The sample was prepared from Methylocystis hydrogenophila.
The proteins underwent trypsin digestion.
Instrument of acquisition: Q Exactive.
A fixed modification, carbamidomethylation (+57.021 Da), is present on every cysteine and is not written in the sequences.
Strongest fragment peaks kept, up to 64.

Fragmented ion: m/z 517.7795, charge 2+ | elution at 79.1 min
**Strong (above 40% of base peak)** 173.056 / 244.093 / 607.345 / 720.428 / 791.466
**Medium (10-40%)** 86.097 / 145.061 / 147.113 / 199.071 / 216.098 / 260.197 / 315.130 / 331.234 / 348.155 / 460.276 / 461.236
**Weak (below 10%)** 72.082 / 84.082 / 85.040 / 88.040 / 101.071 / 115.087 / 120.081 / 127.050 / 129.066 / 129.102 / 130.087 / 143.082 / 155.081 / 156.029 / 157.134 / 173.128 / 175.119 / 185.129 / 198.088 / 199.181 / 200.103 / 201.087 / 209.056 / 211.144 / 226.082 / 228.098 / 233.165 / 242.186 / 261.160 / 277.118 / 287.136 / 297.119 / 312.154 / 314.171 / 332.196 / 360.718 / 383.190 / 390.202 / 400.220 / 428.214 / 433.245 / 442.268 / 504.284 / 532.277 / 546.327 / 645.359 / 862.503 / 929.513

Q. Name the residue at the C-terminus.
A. K, that is, lysine.

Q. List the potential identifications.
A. DGAALFEALK
Probability correct: 0.99
Next best: none found

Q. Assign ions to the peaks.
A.
147.113: y1
260.197: y2
331.234: y3
460.276: y4
607.345: y5
720.428: y6
360.718: y6^2
791.466: y7
862.503: y8
173.056: b2
244.093: b3
315.130: b4
428.214: b5
129.102: y1-H2O
130.087: y1-NH3
242.186: y2-H2O
442.268: y4-H2O
226.082: b3-H2O
297.119: b4-H2O
88.040: a1
145.061: a2
216.098: a3
287.136: a4
400.220: a5
101.071: internal GA-CO
115.087: internal AA-CO
129.066: internal GA
143.082: internal AA
157.134: internal AL-CO
185.129: internal AL
200.103: internal GAA
201.087: internal EA
233.165: internal LF-CO
261.160: internal LF
277.118: internal FE
314.171: internal EAL
332.196: internal ALF
348.155: internal FEA
390.202: internal LFE
461.236: internal ALFE
84.082: K-NH3 immonium
86.097: L/I immonium
120.081: F immonium

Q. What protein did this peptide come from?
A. ABC transporter substrate-binding protein (F7D13_10795, A0ABX6EM08, Methylocystis rosea), residues 278 to 287; it is shared, with other genes numbering 1.

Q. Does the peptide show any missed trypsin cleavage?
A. None were missed.